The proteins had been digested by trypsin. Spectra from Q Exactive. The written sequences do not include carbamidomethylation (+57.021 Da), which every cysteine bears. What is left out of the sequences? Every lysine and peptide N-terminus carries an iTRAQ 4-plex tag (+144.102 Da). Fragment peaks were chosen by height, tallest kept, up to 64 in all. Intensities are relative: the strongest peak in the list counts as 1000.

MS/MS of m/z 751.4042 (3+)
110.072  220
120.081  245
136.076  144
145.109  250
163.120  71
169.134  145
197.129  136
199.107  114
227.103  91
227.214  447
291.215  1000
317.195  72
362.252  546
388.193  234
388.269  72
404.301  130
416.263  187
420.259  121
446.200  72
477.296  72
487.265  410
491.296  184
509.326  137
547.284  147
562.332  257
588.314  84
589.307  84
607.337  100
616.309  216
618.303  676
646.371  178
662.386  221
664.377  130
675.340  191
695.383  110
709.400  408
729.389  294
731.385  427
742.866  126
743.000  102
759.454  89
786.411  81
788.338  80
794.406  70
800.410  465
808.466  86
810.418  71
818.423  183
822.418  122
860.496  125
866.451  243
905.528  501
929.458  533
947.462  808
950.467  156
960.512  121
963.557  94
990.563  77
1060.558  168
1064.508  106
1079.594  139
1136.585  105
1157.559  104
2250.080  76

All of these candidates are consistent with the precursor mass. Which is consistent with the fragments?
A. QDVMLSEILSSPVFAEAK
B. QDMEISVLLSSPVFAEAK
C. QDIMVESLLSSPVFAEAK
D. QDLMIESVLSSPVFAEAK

A, namely QDVMLSEILSSPVFAEAK.

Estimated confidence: near certain
Assignments: 120.081 [F immonium], 145.109 [tag ion], 169.134 [PV-CO internal], 197.129 [PV internal], 291.215 [y1], 362.252 [y2], 388.193 [b2], 487.265 [b3], 491.296 [y3], 562.332 [y4], 588.314 [y10-NH3++], 618.303 [b4], 709.400 [y5], 731.385 [b5], 800.410 [b6-H2O], 808.466 [y6], 818.423 [b6], 905.528 [y7], 929.458 [b7-H2O], 947.462 [b7], 1060.558 [b8], 1079.594 [y9]